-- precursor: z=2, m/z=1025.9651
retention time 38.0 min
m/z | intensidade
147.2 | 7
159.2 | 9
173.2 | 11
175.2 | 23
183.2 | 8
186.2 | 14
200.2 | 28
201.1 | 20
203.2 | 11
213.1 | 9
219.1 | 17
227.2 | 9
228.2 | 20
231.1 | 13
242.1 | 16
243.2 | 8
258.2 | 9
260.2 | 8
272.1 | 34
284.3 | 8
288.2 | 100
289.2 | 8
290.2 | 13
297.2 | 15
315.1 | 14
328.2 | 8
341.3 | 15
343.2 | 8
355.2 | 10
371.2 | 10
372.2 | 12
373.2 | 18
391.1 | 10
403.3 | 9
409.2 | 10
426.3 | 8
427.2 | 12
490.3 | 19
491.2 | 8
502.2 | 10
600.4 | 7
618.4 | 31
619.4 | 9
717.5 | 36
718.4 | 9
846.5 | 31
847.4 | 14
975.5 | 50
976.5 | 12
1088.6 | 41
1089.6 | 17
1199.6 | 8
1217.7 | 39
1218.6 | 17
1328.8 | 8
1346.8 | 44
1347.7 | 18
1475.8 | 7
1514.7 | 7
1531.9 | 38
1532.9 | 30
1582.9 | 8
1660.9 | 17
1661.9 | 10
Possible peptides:
#1 MSATEGQEELEEVQSDLR [99%]
Formula: C82H135N23O36S
Monoisotopic mass: 2049.9161 Da
Precursor error: -0.2 ppm
Explained intensity: 68%
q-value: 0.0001
Organism: Apis mellifera
Order taken from the database: M1-S2, G6-Q7
Peak labels: {"175.2": "y_1", "219.1": "b_2", "272.1": "b_3-H2O", "288.2": "y_2", "290.2": "b_3", "373.2": "b_4-H2O", "391.1": "b_4", "403.3": "y_3", "490.3": "y_4", "491.2": "y_4 isotope", "502.2": "b_5-H2O", "618.4": "y_5", "619.4": "y_5 isotope", "717.5": "y_6", "718.4": "y_6 isotope", "846.5": "y_7", "847.4": "y_7 isotope", "975.5": "y_8", "976.5": "y_8 isotope", "1088.6": "y_9", "1089.6": "y_9 isotope", "1199.6": "y_10-H2O", "1217.7": "y_10", "1218.6": "y_10 isotope", "1328.8": "y_11-H2O", "1346.8": "y_11", "1347.7": "y_11 isotope", "1514.7": "y_13-NH3", "1531.9": "y_13", "1532.9": "y_13 isotope", "1660.9": "y_14", "1661.9": "y_14 isotope"}

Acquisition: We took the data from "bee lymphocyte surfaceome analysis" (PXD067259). Derived from Apis mellifera. Sample details: material: hemocytes; extract: cell-surface tryptic shaving peptides. Proteins were subjected to digestion with trypsin. Fragmentation by HCD; spectra measured on Orbitrap Exploris 240. Fragment masses are of low resolution, good to about 0.5 m/z.